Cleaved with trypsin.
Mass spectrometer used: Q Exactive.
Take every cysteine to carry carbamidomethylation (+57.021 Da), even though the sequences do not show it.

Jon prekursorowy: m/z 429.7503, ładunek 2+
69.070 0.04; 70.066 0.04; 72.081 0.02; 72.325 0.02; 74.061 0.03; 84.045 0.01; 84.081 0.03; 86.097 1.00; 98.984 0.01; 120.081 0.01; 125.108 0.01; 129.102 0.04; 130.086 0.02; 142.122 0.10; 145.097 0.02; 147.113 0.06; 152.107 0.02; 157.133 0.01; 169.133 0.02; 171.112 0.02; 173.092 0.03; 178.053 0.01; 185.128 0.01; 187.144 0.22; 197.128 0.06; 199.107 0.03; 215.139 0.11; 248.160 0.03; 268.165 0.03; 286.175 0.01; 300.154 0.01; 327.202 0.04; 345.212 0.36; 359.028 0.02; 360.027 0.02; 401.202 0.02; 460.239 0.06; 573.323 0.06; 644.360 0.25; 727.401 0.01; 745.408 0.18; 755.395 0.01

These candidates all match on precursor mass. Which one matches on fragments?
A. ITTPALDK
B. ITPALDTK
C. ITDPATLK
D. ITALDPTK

The answer is D. b and y ions matched to peaks: 4 for A, 5 for B, 4 for C and 9 for D.

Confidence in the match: 99%
Annotated peaks: 70.07 -> immonium P | 74.06 -> immonium T | 84.08 -> immonium K-NH3 | 86.10 -> immonium L/I | 129.10 -> y(1)-H2O | 130.09 -> y(1)-NH3 | 145.10 -> internal TA-CO | 147.11 -> y(1) | 157.13 -> internal AL-CO | 171.11 -> internal PT-CO | 173.09 -> internal TA | 185.13 -> internal AL | 187.14 -> a(2) | 197.13 -> b(2)-H2O | 199.11 -> internal PT | 215.14 -> b(2) | 248.16 -> y(2) | 268.17 -> b(3)-H2O | 286.18 -> b(3) | 300.15 -> internal ALD | 327.20 -> y(3)-H2O | 345.21 -> y(3) | 401.20 -> internal TALD | 460.24 -> y(4) | 573.32 -> y(5) | 644.36 -> y(6) | 727.40 -> y(7)-H2O | 745.41 -> y(7)